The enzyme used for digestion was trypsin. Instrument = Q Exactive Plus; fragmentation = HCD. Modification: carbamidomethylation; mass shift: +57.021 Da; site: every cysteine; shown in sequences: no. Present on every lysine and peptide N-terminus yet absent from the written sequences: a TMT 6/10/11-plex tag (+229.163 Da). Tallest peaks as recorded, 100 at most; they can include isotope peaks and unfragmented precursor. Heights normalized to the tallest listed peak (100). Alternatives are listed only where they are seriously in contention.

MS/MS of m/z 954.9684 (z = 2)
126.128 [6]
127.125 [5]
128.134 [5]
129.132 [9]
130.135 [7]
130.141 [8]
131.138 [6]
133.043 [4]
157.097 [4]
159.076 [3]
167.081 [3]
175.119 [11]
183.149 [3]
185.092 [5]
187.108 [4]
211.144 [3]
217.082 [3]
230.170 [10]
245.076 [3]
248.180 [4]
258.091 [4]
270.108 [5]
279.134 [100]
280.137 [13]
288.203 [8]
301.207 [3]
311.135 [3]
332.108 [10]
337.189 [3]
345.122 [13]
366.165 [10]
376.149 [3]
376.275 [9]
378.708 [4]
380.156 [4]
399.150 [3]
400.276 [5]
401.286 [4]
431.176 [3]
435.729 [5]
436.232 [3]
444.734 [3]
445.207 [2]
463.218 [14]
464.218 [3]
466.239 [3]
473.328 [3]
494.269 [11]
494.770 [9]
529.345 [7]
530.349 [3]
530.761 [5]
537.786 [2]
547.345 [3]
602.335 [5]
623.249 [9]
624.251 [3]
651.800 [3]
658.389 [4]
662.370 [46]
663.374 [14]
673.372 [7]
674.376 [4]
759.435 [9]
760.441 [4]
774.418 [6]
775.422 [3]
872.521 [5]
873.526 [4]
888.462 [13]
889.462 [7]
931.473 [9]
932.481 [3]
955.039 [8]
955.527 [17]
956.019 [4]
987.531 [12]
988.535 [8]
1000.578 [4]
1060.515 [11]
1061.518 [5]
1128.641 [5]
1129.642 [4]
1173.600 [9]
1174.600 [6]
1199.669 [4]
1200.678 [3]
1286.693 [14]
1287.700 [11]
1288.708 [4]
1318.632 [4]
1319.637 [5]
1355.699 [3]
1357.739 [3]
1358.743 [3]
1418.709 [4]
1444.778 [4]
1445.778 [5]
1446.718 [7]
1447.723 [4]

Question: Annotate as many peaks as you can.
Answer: 279.134 y2 | 366.165 y3 | 463.218 y4 | 623.249 y5 | 301.207 b1 | 400.276 b2 | 547.345 b3 | 662.370 b4 | 931.473 b7 | 1060.515 b8 | 1173.600 b9 | 1286.693 b10 | 1446.718 b11 | 445.207 y4-H2O | 157.097 int(PS-CO) | 167.081 int(PS-H2O) | 185.092 int(PS) | 217.082 int(DE-CO) | 245.076 int(DE) | 258.091 int(CP) | 270.108 int(DPG) | 345.122 int(CPS) | 399.150 int(PGDE) | 133.043 imm(C(cam)) | 230.170 whole tag | 126.128 reporter | 127.125 reporter | 128.134 reporter | 129.132 reporter | 130.135 reporter | 130.141 reporter | 131.138 reporter | 280.137 y2 isotope | 464.218 y4 isotope | 624.251 y5 isotope | 663.374 b4 isotope | 932.481 b7 isotope | 1061.518 b8 isotope | 1174.600 b9 isotope | 1287.700 b10 isotope | 1288.708 b10 2nd isotope | 1447.723 b11 isotope

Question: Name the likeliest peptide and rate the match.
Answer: AVFDPGDELLCPSPY 0.99

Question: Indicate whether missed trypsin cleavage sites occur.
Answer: Count: 0.

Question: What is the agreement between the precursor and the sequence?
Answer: Calc. m/z 954.9662, error +2.3 ppm.